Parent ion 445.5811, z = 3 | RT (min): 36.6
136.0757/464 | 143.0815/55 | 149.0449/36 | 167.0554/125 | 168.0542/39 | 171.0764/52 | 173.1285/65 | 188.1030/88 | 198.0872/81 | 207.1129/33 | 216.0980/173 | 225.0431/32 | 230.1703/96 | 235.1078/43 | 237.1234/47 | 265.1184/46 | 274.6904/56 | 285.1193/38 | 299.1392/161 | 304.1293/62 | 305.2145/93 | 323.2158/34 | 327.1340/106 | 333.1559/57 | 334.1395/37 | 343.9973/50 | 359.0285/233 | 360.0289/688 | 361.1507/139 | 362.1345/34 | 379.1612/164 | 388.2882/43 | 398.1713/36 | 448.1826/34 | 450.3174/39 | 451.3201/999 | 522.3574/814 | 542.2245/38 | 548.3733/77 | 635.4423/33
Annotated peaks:
ion	m/z
y1 +K(+304.21)	451.3201
y2 +A	522.3574
y3 +I	635.4423
b2 +NT	216.0980
b3 +Y	379.1612
b4 +Y	542.2245
b2-H2O	198.0872
b3-H2O	361.1507
b3-NH3	362.1345
a2	188.1030
internal-YA-CO	207.1129
internal-YA	235.1078
internal-TY-CO	237.1234
internal-TY	265.1184
internal-YY-CO	299.1392
internal-YY	327.1340
internal-YYA	398.1713
imm. Y	136.0757
cleaved tag	305.2145
Candidate: NTYYASIAK(+304.21) [99%]
Modified residues: a TMTpro tag on K9; Monoisotopic mass: 1333.7203 Da; Matched intensity: 65%; Cleavages seen: 6 of 8; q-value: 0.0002; From protein: Medium-chain specific acyl-CoA dehydrogenase, mitochondrial (Acadm, P45952); Measured neutral mass: 1333.721 Da; Order taken from the database: N1-T2, A5-S6

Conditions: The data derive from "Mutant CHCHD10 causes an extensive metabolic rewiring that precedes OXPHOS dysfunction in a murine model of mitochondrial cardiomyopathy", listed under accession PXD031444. Sample: Mus musculus. Peptides were generated by digestion with trypsin. The instrument in this experiment was Orbitrap Fusion Lumos; ions were fragmented by HCD.